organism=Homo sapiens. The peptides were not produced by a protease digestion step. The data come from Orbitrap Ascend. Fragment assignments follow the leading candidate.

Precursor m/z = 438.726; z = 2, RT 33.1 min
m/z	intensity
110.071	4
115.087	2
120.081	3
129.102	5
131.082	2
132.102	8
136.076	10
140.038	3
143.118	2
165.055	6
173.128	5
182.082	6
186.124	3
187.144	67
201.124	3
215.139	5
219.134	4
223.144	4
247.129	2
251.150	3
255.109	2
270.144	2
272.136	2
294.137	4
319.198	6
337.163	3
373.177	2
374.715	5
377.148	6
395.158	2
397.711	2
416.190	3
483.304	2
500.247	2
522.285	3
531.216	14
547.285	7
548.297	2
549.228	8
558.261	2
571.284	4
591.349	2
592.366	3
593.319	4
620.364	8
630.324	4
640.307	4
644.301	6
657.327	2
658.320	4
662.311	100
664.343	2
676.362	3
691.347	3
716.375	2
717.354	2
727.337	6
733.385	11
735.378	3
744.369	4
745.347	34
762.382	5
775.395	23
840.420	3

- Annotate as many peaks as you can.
  132.102 y1, 247.129 y2, 547.285 y5, 662.311 y6, 775.395 y7, 215.139 b2, 630.324 b6, 745.347 b7, 373.177 b7(2+), 644.301 y6-H2O, 727.337 b7-H2O, 187.144 a2, 717.354 a7, 272.136 internal DR, 416.190 internal DRSG

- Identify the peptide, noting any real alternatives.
  TLDRSGDL
Estimated probability: 0.98
Another precursor seems to contribute: AAGSRDVSL (2+), giving 219.134 y2, 558.261 b6, 676.362 y6, 733.385 y7, 744.369 b8